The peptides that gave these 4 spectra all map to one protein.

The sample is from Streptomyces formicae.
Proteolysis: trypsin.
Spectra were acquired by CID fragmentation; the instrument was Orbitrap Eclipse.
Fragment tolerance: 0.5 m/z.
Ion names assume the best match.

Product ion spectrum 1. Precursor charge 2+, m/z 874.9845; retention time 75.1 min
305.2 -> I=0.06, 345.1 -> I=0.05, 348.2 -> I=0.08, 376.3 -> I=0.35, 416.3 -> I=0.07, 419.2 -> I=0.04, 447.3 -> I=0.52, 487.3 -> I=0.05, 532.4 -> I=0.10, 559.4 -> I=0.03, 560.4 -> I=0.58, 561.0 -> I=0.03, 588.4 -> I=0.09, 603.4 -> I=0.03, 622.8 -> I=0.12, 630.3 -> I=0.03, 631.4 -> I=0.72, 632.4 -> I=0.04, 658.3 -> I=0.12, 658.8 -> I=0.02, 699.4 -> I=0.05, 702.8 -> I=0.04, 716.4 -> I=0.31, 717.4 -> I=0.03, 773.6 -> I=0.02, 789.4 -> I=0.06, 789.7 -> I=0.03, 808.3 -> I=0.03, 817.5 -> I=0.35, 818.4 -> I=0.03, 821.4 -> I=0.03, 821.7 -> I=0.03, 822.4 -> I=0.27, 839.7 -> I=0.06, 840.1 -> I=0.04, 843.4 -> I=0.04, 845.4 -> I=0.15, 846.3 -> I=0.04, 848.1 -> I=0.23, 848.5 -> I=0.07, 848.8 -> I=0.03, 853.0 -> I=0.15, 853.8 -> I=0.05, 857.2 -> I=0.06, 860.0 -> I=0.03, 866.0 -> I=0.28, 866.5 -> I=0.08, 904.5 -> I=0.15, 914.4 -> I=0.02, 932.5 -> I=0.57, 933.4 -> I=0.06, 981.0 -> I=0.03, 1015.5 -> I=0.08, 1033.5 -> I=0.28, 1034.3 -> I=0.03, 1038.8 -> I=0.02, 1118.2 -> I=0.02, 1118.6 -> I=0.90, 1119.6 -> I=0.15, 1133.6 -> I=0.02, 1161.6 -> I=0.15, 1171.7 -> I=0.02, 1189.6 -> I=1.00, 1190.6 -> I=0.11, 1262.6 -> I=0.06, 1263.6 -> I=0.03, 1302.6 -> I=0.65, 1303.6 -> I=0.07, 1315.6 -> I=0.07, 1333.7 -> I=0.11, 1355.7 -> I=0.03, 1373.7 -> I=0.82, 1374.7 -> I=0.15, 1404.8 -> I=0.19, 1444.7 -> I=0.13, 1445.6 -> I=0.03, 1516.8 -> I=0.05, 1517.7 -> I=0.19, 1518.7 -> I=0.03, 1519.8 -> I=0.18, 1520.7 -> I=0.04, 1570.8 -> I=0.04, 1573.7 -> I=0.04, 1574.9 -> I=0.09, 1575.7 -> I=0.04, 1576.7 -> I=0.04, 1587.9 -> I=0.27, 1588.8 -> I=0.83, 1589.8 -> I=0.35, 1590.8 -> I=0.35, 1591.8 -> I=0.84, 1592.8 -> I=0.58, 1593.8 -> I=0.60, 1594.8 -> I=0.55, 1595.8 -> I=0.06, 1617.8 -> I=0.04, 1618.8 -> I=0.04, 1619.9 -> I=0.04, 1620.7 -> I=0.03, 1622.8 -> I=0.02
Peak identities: 345.1 (y3), 348.2 (a1), 376.3 (b1), 416.3 (y4), 419.2 (a2), 447.3 (b2), 487.3 (y5), 532.4 (a3), 560.4 (b3), 588.4 (y6), 603.4 (a4), 631.4 (b4), 632.4 (b4 M+1), 699.4 (y7-NH3), 716.4 (y7), 717.4 (y7 M+1), 817.5 (b5), 818.4 (b5 M+1), 845.4 (y8), 846.3 (y8 M+1), 866.0 (parent-H2O++), 904.5 (b6), 914.4 (y9-H2O), 932.5 (y9), 933.4 (y9 M+1), 1015.5 (b7-H2O), 1033.5 (b7), 1118.6 (y10), 1119.6 (y10 M+1), 1133.6 (a8), 1161.6 (b8), 1171.7 (y11-H2O), 1189.6 (y11), 1190.6 (y11 M+1), 1262.6 (b9), 1263.6 (b9 M+1), 1302.6 (y12), 1303.6 (y12 M+1), 1315.6 (b10-H2O), 1333.7 (b10), 1355.7 (y13-H2O), 1373.7 (y13), 1374.7 (y13 M+1), 1404.8 (b11), 1517.7 (b12), 1518.7 (b12 M+1), 1574.9 (b13), 1575.7 (b13 M+1)
Best candidate: [TMTpro]-AALAWSEQTAALGR [99%]

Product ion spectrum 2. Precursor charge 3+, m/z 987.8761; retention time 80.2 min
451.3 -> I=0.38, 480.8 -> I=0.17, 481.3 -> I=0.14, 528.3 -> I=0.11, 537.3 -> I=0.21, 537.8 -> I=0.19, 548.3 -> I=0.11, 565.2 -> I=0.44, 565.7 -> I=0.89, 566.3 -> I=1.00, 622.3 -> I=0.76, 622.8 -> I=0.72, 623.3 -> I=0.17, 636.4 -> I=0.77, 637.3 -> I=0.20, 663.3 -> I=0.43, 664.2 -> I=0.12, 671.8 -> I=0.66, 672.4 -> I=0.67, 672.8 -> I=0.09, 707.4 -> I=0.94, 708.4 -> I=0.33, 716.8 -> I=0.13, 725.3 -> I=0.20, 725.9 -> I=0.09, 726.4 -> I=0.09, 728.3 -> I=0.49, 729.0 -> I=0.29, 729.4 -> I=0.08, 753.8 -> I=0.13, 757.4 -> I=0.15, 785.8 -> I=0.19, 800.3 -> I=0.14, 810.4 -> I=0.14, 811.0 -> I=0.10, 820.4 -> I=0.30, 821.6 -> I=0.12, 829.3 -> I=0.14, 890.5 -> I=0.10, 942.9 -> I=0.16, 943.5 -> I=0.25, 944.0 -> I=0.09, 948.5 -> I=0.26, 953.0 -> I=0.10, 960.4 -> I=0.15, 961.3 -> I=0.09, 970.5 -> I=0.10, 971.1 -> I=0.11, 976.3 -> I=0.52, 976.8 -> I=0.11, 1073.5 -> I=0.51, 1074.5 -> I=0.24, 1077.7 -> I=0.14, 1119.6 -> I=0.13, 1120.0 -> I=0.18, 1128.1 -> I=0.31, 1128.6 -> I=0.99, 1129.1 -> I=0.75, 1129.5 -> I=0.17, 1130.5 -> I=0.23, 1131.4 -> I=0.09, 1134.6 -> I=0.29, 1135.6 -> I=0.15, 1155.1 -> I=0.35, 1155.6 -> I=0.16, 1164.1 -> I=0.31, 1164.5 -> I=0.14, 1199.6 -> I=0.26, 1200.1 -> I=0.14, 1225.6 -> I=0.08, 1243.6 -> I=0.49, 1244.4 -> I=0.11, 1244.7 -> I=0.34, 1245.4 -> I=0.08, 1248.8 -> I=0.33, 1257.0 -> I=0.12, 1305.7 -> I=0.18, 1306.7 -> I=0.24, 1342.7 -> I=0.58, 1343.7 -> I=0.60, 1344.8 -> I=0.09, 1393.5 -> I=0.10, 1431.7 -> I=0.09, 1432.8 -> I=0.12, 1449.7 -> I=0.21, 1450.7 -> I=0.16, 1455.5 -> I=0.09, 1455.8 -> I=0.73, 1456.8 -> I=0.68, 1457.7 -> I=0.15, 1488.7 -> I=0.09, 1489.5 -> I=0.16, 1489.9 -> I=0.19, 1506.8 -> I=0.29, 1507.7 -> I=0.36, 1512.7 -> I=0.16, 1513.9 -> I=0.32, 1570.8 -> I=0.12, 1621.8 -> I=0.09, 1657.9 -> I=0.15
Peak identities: 451.3 (y1), 548.3 (b3), 636.4 (y3), 637.3 (y3 M+1), 663.3 (b4), 664.2 (b4 M+1), 707.4 (y4), 708.4 (y4 M+1), 725.3 (y12++), 728.3 (b12++), 753.8 (y13++), 757.4 (b13++), 810.4 (y14++), 820.4 (y5), 821.6 (y5 M+1), 942.9 (b18++), 948.5 (y6), 1073.5 (b8), 1074.5 (b8 M+1), 1077.7 (y7), 1128.1 (b21++), 1134.6 (y8), 1135.6 (y8 M+1), 1164.1 (b22++), 1225.6 (b10-H2O), 1243.6 (b10), 1248.8 (y9), 1305.7 (y10), 1342.7 (b11), 1343.7 (b11 M+1), 1432.8 (y12-NH3), 1449.7 (y12), 1450.7 (y12 M+1), 1455.8 (b12), 1456.8 (b12 M+1), 1506.8 (y13), 1512.7 (b13)
Best candidate: [TMTpro]-TAADPEALGIVIGGSGNGEQIAANK[TMTpro] [99%]

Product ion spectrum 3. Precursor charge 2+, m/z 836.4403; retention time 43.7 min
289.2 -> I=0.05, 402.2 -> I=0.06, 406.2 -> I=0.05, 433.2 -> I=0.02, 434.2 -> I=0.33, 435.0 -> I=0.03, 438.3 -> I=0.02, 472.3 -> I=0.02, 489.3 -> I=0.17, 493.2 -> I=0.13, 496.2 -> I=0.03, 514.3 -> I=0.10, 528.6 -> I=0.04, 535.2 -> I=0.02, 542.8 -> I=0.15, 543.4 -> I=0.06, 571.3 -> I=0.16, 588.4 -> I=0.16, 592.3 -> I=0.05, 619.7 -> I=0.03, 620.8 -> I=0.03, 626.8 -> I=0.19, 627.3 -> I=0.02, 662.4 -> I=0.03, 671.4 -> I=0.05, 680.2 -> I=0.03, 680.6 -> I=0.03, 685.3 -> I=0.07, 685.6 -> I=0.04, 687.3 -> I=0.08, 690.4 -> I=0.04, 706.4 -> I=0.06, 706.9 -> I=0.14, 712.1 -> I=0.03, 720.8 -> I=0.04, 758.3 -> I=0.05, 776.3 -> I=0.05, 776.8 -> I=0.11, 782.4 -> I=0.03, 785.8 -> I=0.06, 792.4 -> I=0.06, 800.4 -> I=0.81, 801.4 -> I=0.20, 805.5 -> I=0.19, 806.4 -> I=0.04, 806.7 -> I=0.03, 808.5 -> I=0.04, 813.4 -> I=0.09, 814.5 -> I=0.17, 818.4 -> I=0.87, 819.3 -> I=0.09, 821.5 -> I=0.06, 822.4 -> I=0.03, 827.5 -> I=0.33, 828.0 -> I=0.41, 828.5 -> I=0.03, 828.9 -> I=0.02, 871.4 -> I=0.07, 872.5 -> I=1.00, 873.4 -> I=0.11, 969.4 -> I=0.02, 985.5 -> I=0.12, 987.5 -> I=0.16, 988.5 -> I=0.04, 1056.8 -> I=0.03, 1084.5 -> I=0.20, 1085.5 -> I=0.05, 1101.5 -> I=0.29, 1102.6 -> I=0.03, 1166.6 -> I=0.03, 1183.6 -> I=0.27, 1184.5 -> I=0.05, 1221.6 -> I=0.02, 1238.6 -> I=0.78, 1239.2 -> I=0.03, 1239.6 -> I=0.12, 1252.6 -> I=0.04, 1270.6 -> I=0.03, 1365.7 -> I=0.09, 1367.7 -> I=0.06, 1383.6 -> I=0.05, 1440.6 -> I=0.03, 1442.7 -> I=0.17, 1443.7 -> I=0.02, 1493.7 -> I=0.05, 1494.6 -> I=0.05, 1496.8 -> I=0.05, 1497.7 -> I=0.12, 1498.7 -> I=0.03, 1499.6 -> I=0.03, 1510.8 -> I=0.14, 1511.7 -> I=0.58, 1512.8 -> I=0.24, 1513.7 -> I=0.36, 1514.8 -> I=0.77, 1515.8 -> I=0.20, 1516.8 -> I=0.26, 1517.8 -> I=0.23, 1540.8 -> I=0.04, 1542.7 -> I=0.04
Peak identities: 289.2 (y3), 402.2 (y4), 406.2 (a1), 434.2 (b1), 435.0 (b1 M+1), 472.3 (y5-NH3), 489.3 (y5), 493.2 (b6++), 543.4 (a2), 571.3 (b2), 588.4 (y6), 685.3 (b3), 687.3 (y7), 782.4 (b4-H2O), 800.4 (b4), 801.4 (y8), 827.5 (parent-H2O++), 871.4 (b5), 872.5 (y9), 873.4 (y9 M+1), 985.5 (b6), 987.5 (y10), 988.5 (y10 M+1), 1084.5 (b7), 1085.5 (b7 M+1), 1101.5 (y11), 1102.6 (y11 M+1), 1166.6 (b8-NH3), 1183.6 (b8), 1184.5 (b8 M+1), 1221.6 (y12-NH3), 1238.6 (y12), 1252.6 (b9-H2O), 1270.6 (b9), 1365.7 (b10-H2O), 1383.6 (b10), 1497.7 (b12), 1498.7 (b12 M+1)
Best candidate: [TMTpro]-EHNDANVVSIGGR [99%]

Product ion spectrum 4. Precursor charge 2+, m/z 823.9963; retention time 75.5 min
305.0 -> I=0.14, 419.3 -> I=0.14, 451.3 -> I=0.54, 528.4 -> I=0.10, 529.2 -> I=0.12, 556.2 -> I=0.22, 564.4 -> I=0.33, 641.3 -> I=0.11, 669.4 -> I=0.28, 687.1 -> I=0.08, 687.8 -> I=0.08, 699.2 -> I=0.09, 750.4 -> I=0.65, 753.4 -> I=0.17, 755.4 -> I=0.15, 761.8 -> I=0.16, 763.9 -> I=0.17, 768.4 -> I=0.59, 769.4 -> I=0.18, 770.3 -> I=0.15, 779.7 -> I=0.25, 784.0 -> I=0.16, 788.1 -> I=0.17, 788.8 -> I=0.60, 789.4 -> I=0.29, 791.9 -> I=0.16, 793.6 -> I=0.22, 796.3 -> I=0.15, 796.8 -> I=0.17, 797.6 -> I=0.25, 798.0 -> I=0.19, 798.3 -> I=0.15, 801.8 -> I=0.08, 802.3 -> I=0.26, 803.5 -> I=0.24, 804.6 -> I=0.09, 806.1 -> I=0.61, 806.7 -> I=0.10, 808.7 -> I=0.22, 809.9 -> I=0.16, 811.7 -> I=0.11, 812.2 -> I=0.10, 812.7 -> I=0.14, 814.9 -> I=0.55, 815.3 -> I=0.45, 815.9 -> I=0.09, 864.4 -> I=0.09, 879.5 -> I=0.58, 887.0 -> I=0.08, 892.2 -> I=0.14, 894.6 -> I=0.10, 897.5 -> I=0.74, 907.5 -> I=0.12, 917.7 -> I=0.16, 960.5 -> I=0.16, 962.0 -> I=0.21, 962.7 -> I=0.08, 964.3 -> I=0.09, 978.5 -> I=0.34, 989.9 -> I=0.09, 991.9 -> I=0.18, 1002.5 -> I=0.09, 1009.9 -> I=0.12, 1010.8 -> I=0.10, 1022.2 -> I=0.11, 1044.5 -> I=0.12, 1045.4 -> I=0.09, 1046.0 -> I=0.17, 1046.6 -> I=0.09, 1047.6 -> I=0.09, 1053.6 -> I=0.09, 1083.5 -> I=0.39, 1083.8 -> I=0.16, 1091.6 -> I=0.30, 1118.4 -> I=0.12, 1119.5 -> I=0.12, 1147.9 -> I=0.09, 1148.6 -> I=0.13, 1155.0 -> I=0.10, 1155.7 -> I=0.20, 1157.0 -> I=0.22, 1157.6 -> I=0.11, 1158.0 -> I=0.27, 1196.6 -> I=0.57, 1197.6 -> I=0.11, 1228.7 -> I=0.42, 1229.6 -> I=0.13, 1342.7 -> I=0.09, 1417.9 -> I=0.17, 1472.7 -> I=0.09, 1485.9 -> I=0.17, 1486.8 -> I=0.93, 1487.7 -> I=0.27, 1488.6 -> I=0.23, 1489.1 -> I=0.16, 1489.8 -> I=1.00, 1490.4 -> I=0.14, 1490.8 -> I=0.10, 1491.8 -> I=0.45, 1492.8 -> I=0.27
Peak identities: 419.3 (b1), 451.3 (y1), 556.2 (b2), 564.4 (y2), 641.3 (a3), 669.4 (b3), 750.4 (y3), 768.4 (b4), 769.4 (b4 M+1), 814.9 (parent-H2O++), 879.5 (y4), 897.5 (b5), 960.5 (y5-H2O), 978.5 (y5), 1083.5 (b6), 1091.6 (y6), 1196.6 (b7), 1197.6 (b7 M+1), 1228.7 (y7), 1229.6 (y7 M+1)
Best candidate: [TMTpro]-NHLVEWLK[TMTpro] [99%]

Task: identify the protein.
Ribose-5-phosphate isomerase B (KY5_2756c, A0A291Q8M2).

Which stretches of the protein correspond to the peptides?
NHLVEWLK (16-23), TAADPEALGIVIGGSGNGEQIAANK (54-78), AALAWSEQTAALGR (84-97), EHNDANVVSIGGR (98-110).

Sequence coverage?
Covered: 60 of 161 residues = 37%.